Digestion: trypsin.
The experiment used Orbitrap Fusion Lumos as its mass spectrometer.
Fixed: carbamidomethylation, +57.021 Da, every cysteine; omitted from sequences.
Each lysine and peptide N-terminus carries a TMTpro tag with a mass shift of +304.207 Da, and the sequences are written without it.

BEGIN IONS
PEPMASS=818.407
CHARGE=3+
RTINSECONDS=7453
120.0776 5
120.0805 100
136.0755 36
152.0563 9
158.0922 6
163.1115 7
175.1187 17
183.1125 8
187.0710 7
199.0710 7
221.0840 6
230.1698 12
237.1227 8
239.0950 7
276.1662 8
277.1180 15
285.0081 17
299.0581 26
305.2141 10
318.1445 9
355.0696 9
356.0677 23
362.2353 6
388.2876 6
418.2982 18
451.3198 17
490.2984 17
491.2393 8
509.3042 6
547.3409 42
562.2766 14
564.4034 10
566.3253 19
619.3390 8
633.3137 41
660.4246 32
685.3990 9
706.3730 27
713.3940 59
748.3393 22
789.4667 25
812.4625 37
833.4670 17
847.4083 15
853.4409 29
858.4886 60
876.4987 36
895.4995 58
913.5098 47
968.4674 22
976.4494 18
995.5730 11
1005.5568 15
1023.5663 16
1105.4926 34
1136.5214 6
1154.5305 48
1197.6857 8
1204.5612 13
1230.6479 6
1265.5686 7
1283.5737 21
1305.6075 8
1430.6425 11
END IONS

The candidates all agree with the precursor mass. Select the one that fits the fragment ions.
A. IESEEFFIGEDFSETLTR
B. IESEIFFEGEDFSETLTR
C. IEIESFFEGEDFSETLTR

C: IEIESFFEGEDFSETLTR. The number of matched b and y ions is 10 for A, 14 for B and 16 for C.

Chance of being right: 0.99
Annotation: 120.0805 immonium F, 158.0922 y1-NH3, 175.1187 y1, 187.0710 int EG, 276.1662 y2, 277.1180 int FE, 305.2141 tag ion, 418.2982 b1, 490.2984 y4, 547.3409 b2, 619.3390 y5, 660.4246 b3, 706.3730 y6, 789.4667 b4, 853.4409 y7, 858.4886 b5-H2O, 876.4987 b5, 968.4674 y8, 995.5730 a6, 1005.5568 b6-H2O, 1023.5663 b6, 1136.5214 y10-H2O, 1154.5305 y10, 1265.5686 y11-H2O, 1283.5737 y11, 1430.6425 y12